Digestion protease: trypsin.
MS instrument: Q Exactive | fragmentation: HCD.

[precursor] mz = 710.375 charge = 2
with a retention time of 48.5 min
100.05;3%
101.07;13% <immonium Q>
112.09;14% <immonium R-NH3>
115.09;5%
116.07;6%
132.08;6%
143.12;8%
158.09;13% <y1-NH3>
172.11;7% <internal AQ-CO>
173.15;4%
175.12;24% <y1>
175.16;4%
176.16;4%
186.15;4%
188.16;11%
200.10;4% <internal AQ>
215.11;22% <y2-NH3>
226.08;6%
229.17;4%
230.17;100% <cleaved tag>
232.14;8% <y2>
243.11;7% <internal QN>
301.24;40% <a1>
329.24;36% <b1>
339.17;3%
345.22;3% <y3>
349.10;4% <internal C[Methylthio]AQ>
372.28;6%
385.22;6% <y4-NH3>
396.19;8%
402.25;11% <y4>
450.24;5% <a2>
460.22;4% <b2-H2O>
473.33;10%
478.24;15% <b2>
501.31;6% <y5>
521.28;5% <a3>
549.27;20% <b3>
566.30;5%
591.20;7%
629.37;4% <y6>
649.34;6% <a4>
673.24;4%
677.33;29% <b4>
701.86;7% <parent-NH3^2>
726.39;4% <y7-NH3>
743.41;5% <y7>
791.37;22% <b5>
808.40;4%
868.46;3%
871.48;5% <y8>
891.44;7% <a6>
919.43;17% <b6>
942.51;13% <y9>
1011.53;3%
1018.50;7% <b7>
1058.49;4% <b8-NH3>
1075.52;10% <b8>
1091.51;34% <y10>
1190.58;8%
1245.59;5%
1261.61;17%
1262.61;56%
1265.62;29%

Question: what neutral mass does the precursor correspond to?
Neutral mass = 2 × (m/z − 1.00728) = 1418.735 Da.

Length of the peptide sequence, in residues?
It contains 11 residues.

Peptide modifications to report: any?
Yes; a TMT 6/10/11-plex tag on the N-terminus and methylthio (MMTS) blocking on C2.

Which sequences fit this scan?
1. [TMT6plex]-VC[Methylthio]AQNQVGIGR, probability 99%

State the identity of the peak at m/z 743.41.
You are looking at y7 at m/z 743.41, which corresponds to the last 7 residues (NQVGIGR), charge 1+.

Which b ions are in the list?
b1, b2, b3, b4, b5, b6, b7 and b8.

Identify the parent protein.
Titin (Q28733), residues 509 to 519; the same sequence is also encoded elsewhere (other genes: 1).